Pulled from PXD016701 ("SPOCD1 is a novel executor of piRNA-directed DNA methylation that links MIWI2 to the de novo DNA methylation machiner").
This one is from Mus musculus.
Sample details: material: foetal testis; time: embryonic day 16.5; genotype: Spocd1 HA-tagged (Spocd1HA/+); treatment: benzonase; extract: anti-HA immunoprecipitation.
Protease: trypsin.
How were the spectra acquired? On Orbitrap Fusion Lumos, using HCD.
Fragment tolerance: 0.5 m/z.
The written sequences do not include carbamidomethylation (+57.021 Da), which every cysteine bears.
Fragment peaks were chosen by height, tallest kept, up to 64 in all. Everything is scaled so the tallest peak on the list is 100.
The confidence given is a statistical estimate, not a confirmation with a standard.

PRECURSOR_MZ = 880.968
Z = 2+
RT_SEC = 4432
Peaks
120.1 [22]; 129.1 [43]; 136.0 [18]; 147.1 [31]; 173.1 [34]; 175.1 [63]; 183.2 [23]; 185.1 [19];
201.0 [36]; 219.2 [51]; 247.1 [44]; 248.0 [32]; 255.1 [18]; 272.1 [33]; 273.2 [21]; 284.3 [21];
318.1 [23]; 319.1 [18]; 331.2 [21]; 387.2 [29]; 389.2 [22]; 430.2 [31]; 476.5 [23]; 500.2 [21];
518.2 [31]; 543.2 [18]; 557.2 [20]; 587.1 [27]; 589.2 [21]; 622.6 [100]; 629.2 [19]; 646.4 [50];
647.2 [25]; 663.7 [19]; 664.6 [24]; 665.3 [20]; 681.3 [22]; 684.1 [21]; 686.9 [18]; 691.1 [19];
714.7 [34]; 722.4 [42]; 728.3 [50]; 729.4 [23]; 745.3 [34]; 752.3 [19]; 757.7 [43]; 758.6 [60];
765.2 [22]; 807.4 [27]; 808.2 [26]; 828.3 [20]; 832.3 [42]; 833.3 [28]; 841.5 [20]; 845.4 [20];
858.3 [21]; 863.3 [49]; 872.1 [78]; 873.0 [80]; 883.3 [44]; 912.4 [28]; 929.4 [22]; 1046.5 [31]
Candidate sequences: {"FVAAEQSVALGEEVRR": 0.99}
Calculated monoisotopic mass: 1759.9217 Da
Protein match: Heat shock 70 kDa protein 12B (Hspa12b, Q9CZJ2)
Order not fixed by the main ion series: S7-V8, G11-E13
Peaks accounted for: [(175.1, "y(1)"), (331.2, "y(2)"), (430.2, "y(3)"), (745.3, "y(6)"), (858.3, "y(7)"), (929.4, "y(8)"), (622.6, "y(11) 2+"), (686.9, "y(12) 2+"), (722.4, "y(13) 2+"), (807.4, "y(15) 2+"), (247.1, "b(2)"), (318.1, "b(3)"), (389.2, "b(4)"), (518.2, "b(5)"), (646.4, "b(6)"), (832.3, "b(8)"), (841.5, "y(7)-NH3"), (912.4, "y(8)-NH3"), (500.2, "b(5)-H2O"), (629.2, "b(6)-NH3"), (219.2, "a(2)"), (872.1, "p-H2O 2+"), (647.2, "b(6) 13C"), (833.3, "b(8) 13C")]